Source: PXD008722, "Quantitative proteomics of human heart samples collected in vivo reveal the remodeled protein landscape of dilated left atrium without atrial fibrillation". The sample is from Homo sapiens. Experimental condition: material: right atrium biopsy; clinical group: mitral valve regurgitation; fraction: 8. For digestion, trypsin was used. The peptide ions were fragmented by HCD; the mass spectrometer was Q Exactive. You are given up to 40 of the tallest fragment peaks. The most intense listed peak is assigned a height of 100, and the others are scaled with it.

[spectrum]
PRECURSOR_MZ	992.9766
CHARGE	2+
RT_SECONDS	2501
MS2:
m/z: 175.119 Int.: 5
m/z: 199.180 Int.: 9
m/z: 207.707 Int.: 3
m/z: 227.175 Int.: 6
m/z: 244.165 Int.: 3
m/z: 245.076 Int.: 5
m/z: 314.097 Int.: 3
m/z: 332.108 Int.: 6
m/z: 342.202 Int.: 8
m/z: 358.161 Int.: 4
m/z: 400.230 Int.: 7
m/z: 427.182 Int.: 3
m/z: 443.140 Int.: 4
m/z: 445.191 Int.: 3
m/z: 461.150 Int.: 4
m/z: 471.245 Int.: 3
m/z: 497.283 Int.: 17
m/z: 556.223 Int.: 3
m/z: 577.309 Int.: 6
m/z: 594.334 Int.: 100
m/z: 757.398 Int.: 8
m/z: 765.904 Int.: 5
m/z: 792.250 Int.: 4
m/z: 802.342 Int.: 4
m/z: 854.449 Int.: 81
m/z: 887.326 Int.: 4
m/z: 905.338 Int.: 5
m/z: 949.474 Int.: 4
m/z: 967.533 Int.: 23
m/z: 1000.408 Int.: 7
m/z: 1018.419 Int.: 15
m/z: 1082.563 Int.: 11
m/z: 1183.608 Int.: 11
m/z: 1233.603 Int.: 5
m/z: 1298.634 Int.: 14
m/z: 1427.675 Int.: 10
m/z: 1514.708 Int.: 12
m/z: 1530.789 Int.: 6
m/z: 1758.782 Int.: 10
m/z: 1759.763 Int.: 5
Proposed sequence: ILDESEDTDLPYPPPQR [99%]
Mods: none
Elemental formula: C87H133N21O32
Calculated mass: 1983.9426 Da
Error: -2.0 ppm
Share of listed intensity explained: 88%
Bonds covered: 14 of 16
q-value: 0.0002
From protein: Dysferlin (DYSF, O75923)
Residues: 1298-1314
Taxon: Homo sapiens
Observed mass: 1983.939 Da
Peak identities:
y1	175.119
a2	199.180
b2	227.175
internal DE	245.076
internal DES-H2O	314.097
internal DES	332.108
b3	342.202
internal LDE	358.161
y3	400.230
internal LDES	445.191
internal DESE	461.150
b4	471.245
y4	497.283
y5-NH3	577.309
y5	594.334
y6	757.398
b7	802.342
y7	854.449
y8	967.533
b9-H2O	1000.408
b9	1018.419
y9	1082.563
y10	1183.608
y11	1298.634
y12	1427.675
y13	1514.708
y15	1758.782